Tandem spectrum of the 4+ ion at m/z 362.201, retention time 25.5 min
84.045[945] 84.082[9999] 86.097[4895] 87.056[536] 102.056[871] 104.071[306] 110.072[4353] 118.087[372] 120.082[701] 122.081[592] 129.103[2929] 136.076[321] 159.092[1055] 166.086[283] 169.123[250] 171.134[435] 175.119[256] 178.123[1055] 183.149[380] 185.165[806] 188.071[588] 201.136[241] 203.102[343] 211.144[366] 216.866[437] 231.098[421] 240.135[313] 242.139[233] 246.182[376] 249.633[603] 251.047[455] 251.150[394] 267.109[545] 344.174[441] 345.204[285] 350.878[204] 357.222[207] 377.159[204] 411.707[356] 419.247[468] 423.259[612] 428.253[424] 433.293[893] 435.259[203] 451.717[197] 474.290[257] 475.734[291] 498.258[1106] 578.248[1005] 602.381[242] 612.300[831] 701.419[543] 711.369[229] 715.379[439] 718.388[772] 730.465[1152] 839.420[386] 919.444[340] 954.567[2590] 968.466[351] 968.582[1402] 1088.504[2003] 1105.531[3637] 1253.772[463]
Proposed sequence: KVIHEQVNHRW, high, 99%
Formula: C65H100N22O16
Share of listed intensity explained: 58%
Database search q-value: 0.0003
Protein's organism: Homo sapiens
Stretches of unproven order: K1-I3, H9-W11
Peak annotations: 498.258 y3 +HRW | 249.633 y3^2+ | 612.300 y4 +N | 711.369 y5 +V | 839.420 y6 +Q | 968.466 y7 +E | 1105.531 y8 +H | 171.134 b3^2+ +KVI | 344.174 y2-NH3 | 411.707 y6-NH3^2+ | 475.734 y7-H2O^2+ | 1088.504 y8-NH3 | 211.144 b2-NH3 | 718.388 b6-NH3 | 84.045 Imm-E-H2O | 84.082 Imm-K-NH3 | 86.097 Imm-L/I | 87.056 Imm-N | 102.056 Imm-E | 110.072 Imm-H | 159.092 Imm-W

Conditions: Source organism: Homo sapiens. Tissue or cell lysis in CHAPS buffer, MHC I immunoprecipitation with W6/32 antibody beads, acid elution, C18 stage-tip peptide isolation; nanoLC-MS/MS on Orbitrap (Q Exactive HF / HF-X), positive mode, data-dependent acquisition. Measurement was carried out with no protease digestion.